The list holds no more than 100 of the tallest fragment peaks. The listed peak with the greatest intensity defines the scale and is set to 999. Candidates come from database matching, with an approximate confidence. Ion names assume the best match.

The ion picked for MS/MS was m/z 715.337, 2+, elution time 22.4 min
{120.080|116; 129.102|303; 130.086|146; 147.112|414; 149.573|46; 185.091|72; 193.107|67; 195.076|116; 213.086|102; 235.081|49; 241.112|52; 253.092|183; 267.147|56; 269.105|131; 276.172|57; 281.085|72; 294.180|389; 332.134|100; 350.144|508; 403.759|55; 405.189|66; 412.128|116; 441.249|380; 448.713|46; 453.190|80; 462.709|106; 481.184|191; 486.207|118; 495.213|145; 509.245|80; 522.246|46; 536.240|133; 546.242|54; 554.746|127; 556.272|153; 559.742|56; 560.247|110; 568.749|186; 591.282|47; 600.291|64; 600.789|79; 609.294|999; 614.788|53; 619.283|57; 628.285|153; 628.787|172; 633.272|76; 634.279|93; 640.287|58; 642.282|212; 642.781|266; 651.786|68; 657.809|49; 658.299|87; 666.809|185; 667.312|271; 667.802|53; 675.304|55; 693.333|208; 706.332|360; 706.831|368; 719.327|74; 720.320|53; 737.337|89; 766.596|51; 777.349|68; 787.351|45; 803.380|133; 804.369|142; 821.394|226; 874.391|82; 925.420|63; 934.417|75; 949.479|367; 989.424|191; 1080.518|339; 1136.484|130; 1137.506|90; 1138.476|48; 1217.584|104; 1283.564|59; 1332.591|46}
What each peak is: {"120.080": "immonium F", "129.102": "y1-H2O", "130.086": "y1-NH3", "147.112": "y1", "185.091": "a2", "195.076": "b2-H2O", "213.086": "b2", "241.112": "HM-CO internal", "253.092": "DH internal", "269.105": "HM internal", "276.172": "y2-H2O", "294.180": "y2", "332.134": "b3-H2O", "350.144": "b3", "441.249": "y3", "453.190": "a4", "481.184": "b4", "486.207": "b8-H2O++", "495.213": "b8++", "509.245": "KQHD internal", "556.272": "y4", "559.742": "b9-H2O++", "568.749": "b9++", "600.291": "y9-H2O++", "600.789": "y9-NH3++", "609.294": "y9++", "633.272": "b10-H2O++", "642.282": "b10++", "642.781": "b10++ isotope", "657.809": "y10-H2O++", "658.299": "y10-NH3++", "666.809": "y10++", "667.312": "y10++ isotope", "693.333": "y5", "706.332": "parent-H2O++", "706.831": "parent-NH3++", "719.327": "b6-H2O", "720.320": "b6-NH3", "737.337": "b6", "803.380": "y6-H2O", "804.369": "y6-NH3", "821.394": "y6", "874.391": "b7", "949.479": "y7", "989.424": "b8", "1080.518": "y8", "1136.484": "b9", "1217.584": "y9", "1283.564": "b10", "1332.591": "y10"}
Interpretation: PDHMKQHDFFK
Confidence: 99%
PTMs: none | Calculated monoisotopic mass: 1428.6609 Da | Backbone bonds with an ion: 10 of 10 | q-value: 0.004 | Protein's organism: Aequorea victoria | Observed mass: 1428.659 Da

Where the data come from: Species sampled: Homo sapiens. Immunoprecipitated proteins from gel bands, reduced, alkylated, in-gel trypsin digestion; nanoLC C18 73-min gradient; Orbitrap Exploris 480 with FAIMS (CV -45/-65), data-dependent acquisition. Experimental condition: extract: immunoprecipitate, in-gel tryptic digest. The digestion used trypsin. Spectra from Orbitrap Exploris 480, fragmentation method HCD.